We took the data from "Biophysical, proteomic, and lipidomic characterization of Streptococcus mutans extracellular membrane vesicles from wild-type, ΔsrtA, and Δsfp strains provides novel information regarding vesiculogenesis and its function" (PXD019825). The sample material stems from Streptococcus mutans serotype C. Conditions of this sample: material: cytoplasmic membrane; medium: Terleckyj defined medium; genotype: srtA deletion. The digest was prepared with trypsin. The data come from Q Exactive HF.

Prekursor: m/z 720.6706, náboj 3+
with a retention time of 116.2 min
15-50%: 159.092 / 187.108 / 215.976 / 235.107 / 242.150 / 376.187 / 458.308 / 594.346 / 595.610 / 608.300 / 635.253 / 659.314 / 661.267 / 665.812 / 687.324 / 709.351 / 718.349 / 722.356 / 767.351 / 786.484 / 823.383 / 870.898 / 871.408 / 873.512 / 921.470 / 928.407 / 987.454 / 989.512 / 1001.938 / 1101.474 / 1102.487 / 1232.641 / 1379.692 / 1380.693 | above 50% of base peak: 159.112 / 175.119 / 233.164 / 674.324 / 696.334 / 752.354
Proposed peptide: IFDFSDPYYTSNTLLAVR with a calcium ion in place of two protons (+37.947 Da); the site is not settled (0.40)
Assignments: 175.119 -> y1 | 233.164 -> a2 | 376.187 -> b3 | 458.308 -> y4 | 595.610 -> y15^3+ | 767.351 -> y13-17^2+ | 786.484 -> y7 | 873.512 -> y8